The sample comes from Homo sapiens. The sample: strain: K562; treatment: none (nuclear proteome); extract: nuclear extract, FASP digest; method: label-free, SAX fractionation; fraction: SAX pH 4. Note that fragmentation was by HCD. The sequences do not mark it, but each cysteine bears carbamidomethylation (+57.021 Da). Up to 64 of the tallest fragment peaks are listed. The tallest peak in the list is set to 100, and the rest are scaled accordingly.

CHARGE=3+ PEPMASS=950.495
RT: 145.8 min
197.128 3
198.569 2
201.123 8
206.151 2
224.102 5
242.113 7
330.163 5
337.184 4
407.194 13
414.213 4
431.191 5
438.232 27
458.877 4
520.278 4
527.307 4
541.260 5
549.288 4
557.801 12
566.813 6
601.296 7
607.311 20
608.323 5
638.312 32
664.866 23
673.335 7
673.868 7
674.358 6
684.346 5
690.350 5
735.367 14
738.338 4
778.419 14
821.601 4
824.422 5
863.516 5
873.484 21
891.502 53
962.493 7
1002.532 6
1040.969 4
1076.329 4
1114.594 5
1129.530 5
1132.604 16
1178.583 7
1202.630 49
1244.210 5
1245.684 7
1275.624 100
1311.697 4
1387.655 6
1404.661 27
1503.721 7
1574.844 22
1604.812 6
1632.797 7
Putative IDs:
1. LLQAHGGTLPGSITVEPSENLQSLMEK: 0.99
PTMs: none; Calculated monoisotopic mass: 2848.4641 Da; Share of listed intensity explained: 67%; Cleavages seen: 12 of 26; From protein: Chromosome-associated kinesin KIF4A (KIF4A, O95239); Species: Homo sapiens; Observed mass: 2848.463 Da; Order not fixed by the main ion series: L1-T8, P10-S12, P17-E19, N20-L21, M25-K27
Peaks accounted for: 1275.62 -> y11+, 891.50 -> b9+, 638.31 -> y11++, 1404.66 -> y12+, 664.87 -> b14-H2O++, 1574.84 -> b16+, 873.48 -> b9-H2O+, 607.31 -> y5+, 1132.60 -> b12+, 778.42 -> b8+, 735.37 -> y6+, 407.19 -> y3+, 557.80 -> b12-H2O++, 201.12 -> int. SI, 1245.68 -> b13+, 673.87 -> b14++, 1503.72 -> y13+, 242.11 -> int. PGS, 962.49 -> y8+, 566.81 -> b12++, 1114.59 -> b12-H2O+, 330.16 -> int. TVE, 541.26 -> int. PSENL, 224.10 -> int. PGS-H2O, 520.28 -> y4+